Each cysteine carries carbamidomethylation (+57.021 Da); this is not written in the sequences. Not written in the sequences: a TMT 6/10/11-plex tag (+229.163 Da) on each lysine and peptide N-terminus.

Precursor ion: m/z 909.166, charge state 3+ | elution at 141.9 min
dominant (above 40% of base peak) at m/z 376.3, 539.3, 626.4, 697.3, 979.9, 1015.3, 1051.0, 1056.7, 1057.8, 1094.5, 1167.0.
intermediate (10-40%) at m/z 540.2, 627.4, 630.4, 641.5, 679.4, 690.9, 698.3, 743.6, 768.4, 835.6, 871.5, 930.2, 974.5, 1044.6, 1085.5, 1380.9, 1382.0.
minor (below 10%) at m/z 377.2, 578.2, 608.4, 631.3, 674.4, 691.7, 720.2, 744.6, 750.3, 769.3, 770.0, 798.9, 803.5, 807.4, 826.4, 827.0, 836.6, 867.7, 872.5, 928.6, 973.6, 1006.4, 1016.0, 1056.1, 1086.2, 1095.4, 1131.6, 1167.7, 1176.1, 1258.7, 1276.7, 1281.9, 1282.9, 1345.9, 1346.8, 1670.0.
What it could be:
1. SLSLLQGQPGAVSFDEVAASYK	99%
Formula: C117[13C]8H199N27[15N]2O38 | Calculated monoisotopic mass: 2724.4740 Da | Bonds covered: 14 of 21 | Protein's organism: Paratrimastix pyriformis | Residues whose order the peaks leave open: S1-L4, P9-A11, F14-E16
Peak identities: y1 at 376.3, y2 at 539.3, y3 at 626.4, y4 at 697.3, y5 at 768.4, y6 at 867.7, y9 at 1258.7, y10 at 1345.9, y14 at 1670.0, y14^2 at 835.6, b4 at 630.4, b5 at 743.6, b6 at 871.5, b7 at 928.6, b8 at 1056.7, b11 at 1281.9, b11^2 at 641.5, b12 at 1380.9, b12^2 at 690.9, b16^2 at 930.2, b17^2 at 979.9, b18^2 at 1015.3, b19^2 at 1051.0, b20^2 at 1094.5, y3-H2O at 608.4, y4-H2O at 679.4, b14-H2O^2 at 798.9, b21-H2O^2 at 1167.0, y5-H2O or y12-NH3^2 at 750.3, b20-H2O^2 or b20-NH3^2 at 1085.5, y1 M+1 at 377.2, y2 M+1 at 540.2, y3 M+1 at 627.4, b4 M+1 at 631.3, y4 M+1 at 698.3, b5 M+1 at 744.6, y5 M+1 at 769.3, b6 M+1 at 872.5, b8 M+1 at 1057.8, b11 M+1 at 1282.9, y10 M+1 at 1346.8, b12 M+1 at 1382.0

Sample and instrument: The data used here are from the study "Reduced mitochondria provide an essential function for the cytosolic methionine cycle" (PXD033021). Organism(s): Paratrimastix pyriformis. Conditions of this sample: material: cells; tmt channels: differential centrifugation subcellular fractions (LOPIT). The protein sample was treated with trypsin for digestion. The spectra come from Orbitrap Fusion, and fragmentation was by CID. Fragment masses are of low resolution, good to about 0.5 m/z.